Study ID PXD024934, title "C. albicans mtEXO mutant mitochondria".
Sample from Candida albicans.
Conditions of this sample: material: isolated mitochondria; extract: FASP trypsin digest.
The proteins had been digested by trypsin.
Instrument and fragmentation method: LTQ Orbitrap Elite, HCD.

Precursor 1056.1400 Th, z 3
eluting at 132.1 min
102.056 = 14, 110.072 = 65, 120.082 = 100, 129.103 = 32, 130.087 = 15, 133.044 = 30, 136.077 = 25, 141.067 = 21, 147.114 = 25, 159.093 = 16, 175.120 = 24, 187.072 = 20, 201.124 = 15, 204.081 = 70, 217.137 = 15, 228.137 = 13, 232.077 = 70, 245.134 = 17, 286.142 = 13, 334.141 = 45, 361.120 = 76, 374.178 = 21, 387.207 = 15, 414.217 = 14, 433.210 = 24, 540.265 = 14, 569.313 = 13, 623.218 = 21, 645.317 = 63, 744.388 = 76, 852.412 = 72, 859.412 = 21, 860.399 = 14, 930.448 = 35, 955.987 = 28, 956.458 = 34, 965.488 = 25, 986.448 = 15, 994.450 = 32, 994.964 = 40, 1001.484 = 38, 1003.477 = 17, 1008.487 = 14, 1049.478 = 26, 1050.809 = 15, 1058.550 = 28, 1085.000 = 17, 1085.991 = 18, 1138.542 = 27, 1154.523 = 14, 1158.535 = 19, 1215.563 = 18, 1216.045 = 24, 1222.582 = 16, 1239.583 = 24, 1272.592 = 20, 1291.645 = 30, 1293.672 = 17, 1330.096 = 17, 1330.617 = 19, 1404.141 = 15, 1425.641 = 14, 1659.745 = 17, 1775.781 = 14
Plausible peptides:
#1 C[+57.0215]AEFDLN[+0.9840]FASVHDSFWTHAADVPQMNR | 90%
#2 C[+57.0215]AEFDLNFASVHDSFWTHAADVPQMNR isolated at M+1 | 5%
Either deamidation, or the instrument picked a heavier isotope.
Mods: carbamidomethylation on C1 and deamidation on N7 | Molecular formula: C139H196N38O44S2 | Intensity explained: 57% | Bond coverage: 18 of 26 | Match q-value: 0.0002 | Organism: Candida albicans | Order not fixed by the main ion series: C1-A2, S10-D13, S14-F15, P23-N26
Peak annotations (first sequence):
102.056	imm E
110.072	imm H
120.082	imm F
133.044	a1
159.093	imm W
175.120	y1
187.072	internal AD
204.081	a2
232.077	b2
286.142	internal ADV
334.141	internal N[+0.9840]FA
361.120	b3
623.218	b5
645.317	y5
744.388	y6
859.412	y7
930.448	y8
1001.484	y9
1049.478	y18 2+
1085.000	y19 2+
1138.542	y10
1158.535	y20 2+
1216.045	y21 2+
1222.582	y11-NH3
1239.583	y11
1272.592	y22 2+
1330.096	y23 2+
1425.641	y12
1659.745	y14